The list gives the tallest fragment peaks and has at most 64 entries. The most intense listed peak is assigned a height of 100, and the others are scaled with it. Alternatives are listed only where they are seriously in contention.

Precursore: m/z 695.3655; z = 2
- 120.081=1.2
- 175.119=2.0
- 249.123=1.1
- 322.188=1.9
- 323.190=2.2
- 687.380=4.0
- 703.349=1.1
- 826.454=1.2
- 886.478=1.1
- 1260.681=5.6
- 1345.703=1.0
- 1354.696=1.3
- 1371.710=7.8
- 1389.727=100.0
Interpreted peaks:
175.119	y1
687.380	y7
1260.681	y12
703.349	b6
826.454	y8-17
249.123	a2
1389.727	prec
120.081	Imm-F
Assignment: EFGNVRPSLTGGR (confidence 90%)
Elemental formula: C59H96N20O19; Monoisotopic mass: 1388.7161 Da; Explained intensity: 88%; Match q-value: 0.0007; Species: Candidatus Nitrosocaldus

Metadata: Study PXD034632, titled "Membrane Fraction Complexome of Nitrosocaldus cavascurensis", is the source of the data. Sampled organism(s): Candidatus Nitrosocaldus cavascurensis. Peptides were generated by digestion with trypsin. Mass spectrometer: Q Exactive HF. Processing: isotope clusters collapsed and converted to charge 1; other peaks left as measured.